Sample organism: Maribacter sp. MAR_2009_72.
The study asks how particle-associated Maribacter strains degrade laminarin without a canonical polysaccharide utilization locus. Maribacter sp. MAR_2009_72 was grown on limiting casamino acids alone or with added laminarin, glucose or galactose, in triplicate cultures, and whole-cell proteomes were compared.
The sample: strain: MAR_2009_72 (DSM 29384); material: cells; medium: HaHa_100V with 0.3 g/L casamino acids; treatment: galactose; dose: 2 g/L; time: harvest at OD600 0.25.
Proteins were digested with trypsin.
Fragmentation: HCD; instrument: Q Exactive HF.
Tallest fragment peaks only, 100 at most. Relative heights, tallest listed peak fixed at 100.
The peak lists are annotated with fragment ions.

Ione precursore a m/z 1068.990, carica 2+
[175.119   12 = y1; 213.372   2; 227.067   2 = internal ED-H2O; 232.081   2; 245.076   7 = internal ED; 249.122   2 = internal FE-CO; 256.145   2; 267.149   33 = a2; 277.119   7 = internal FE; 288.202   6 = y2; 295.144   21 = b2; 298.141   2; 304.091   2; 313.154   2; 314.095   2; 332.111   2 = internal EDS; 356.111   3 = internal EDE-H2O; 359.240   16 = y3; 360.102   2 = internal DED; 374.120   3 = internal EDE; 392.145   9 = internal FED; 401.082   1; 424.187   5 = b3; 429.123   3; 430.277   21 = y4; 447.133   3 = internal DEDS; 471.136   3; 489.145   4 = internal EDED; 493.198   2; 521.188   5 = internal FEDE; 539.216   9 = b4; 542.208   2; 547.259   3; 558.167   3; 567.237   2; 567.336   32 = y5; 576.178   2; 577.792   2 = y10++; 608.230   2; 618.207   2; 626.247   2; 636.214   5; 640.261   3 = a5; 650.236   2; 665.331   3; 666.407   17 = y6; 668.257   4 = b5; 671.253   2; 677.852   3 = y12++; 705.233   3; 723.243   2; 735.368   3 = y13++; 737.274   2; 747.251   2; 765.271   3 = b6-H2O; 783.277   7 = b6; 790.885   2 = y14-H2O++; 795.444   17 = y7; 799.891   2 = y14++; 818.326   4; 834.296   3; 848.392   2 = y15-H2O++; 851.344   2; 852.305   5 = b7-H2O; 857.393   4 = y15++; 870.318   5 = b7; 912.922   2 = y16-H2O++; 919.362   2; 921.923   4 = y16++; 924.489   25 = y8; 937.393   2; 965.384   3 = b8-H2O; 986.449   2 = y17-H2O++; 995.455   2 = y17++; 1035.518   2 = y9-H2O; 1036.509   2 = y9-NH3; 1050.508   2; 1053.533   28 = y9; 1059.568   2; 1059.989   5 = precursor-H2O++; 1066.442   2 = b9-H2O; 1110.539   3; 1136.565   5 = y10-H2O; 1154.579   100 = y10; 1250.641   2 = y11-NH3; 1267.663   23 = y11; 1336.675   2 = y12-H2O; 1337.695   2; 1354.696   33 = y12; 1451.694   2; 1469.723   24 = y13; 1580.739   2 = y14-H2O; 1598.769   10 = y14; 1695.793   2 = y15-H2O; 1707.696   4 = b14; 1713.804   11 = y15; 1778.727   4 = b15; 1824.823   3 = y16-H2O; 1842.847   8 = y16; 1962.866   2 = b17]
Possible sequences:
  FFEDEDSITEEEVHAALR - very high
Mods: none
Calculated mass: 2135.9647 Da
Share of listed intensity explained: 88%
Bonds covered: 17 of 17